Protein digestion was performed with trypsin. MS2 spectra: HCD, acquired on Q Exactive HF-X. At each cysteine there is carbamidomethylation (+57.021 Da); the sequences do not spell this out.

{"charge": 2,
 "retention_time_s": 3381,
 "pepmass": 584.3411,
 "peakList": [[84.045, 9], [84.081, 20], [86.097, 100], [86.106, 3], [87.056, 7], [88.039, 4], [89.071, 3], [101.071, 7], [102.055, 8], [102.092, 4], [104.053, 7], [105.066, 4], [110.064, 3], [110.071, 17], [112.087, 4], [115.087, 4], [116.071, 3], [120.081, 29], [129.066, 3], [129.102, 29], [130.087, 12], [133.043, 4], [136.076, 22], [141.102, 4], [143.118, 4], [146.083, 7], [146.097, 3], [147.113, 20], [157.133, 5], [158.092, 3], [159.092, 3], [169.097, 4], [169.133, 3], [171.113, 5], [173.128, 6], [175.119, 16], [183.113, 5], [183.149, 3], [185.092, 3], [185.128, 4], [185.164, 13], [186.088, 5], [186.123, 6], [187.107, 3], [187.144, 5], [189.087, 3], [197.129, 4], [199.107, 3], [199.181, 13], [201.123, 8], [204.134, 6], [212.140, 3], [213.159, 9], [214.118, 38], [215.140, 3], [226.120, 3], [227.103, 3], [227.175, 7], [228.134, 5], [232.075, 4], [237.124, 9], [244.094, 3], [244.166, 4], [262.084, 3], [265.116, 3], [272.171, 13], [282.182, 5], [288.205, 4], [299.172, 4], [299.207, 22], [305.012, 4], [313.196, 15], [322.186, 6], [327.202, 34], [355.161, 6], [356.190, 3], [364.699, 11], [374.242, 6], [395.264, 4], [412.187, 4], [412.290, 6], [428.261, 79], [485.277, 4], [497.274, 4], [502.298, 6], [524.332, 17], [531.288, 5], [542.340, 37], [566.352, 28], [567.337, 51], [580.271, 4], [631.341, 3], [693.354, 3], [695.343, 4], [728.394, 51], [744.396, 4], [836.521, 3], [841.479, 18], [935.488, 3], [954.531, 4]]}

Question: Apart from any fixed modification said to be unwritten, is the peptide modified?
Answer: Modifications to report: none.

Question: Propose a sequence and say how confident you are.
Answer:
  GGVILPEQGLGK (prob. 99%)

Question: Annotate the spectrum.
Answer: 84.045 -> Imm-E-H2O | 84.081 -> Imm-K-NH3 | 86.097 -> Imm-L/I | 87.056 -> a2 | 101.071 -> Imm-Q | 102.055 -> Imm-E | 129.102 -> y1-H2O | 130.087 -> y1-NH3 | 147.113 -> y1 | 186.123 -> a3 | 187.107 -> y2-NH3 | 204.134 -> y2 | 214.118 -> b3 | 228.134 -> int GLG | 299.172 -> int QGL | 299.207 -> y3-H2O | 327.202 -> b4 | 355.161 -> int PEQ | 356.190 -> y7-NH3^2 | 364.699 -> y7^2 | 374.242 -> y4 | 502.298 -> y5 | 631.341 -> y6 | 728.394 -> y7 | 841.479 -> y8

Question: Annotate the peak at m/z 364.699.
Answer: m/z 364.699 is assigned as y7^2, that is, the last 7 residues (PEQGLGK), charge 2+.

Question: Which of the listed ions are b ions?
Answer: b3 and b4.

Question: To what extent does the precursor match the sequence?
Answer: From the calculated m/z, 584.3402, an error of +1.5 ppm follows.

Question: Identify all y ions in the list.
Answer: y1, y2, y4, y5, y6, y7 and y8.